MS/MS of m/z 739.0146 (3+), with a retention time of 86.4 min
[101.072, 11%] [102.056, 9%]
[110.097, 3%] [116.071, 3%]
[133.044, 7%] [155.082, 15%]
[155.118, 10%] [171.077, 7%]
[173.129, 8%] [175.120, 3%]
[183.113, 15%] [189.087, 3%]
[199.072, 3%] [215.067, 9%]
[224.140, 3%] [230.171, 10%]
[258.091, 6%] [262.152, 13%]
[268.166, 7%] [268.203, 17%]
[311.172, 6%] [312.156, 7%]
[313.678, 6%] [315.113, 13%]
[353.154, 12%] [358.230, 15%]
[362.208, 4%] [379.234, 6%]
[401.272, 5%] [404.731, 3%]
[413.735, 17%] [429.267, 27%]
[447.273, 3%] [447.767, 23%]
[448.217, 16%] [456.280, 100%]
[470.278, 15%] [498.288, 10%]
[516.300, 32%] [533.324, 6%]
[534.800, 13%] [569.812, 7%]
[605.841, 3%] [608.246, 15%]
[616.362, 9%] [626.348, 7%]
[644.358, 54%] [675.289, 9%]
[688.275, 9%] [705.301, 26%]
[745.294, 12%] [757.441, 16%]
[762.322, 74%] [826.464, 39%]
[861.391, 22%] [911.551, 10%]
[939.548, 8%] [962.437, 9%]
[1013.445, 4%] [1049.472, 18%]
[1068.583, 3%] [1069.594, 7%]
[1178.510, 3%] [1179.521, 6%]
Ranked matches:
#1 (tmt)-QASQLS(ph)LESTVGPC(cam)GERS [confident, 99%]
PTMs: a TMT 6/10/11-plex tag on the N-terminus, phosphorylation on S6 and carbamidomethylation on C14 | Theoretical neutral mass: 2214.0191 Da | Precursor mass error: +1.3 ppm | Cleavages seen: 14 of 17 | Measured neutral mass: 2214.022 Da | Order not fixed by the main ion series: S6-L7, G15-E16, R17-S18
Annotation: 101.072 (Imm-Q), 102.056 (Imm-E), 133.044 (Imm-C(cam)), 155.082 (internal-GP), 171.077 (internal-ST-H2O), 189.087 (internal-ST), 230.171 (intact tag), 258.091 (internal-PC(cam)), 262.152 (y(2)), 315.113 (internal-GPC(cam)), 353.154 (y(6)++), 358.230 (b(1)), 401.272 (a(2)), 429.267 (b(2)), 448.217 (y(4)), 498.288 (b(3)-H2O), 516.300 (b(3)), 608.246 (y(5)), 616.362 (a(4)), 626.348 (b(4)-H2O), 644.358 (b(4)), 688.275 (y(6)-NH3), 705.301 (y(6)), 745.294 (y(7)-NH3), 757.441 (b(5)), 762.322 (y(7)), 826.464 (b(6)-H3PO4), 861.391 (y(8)), 939.548 (b(7)-H3PO4), 962.437 (y(9)), 1049.472 (y(10)), 1068.583 (b(8)-H3PO4), 1178.510 (y(11))

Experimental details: Sample source (organism): Mus musculus. Urea lysis, trypsin digestion, TMT 6/10-plex labelling, pTyr IP plus IMAC, pSer/pThr motif IP, high-pH fractionation, Fe-NTA; nanoLC-MS/MS on Q Exactive Plus/HF-X Orbitrap, HCD. Sample conditions: method: TMT labelled, phosphopeptide enrichment, LC-MS/MS. Digestion protease: trypsin. Fragmented using HCD.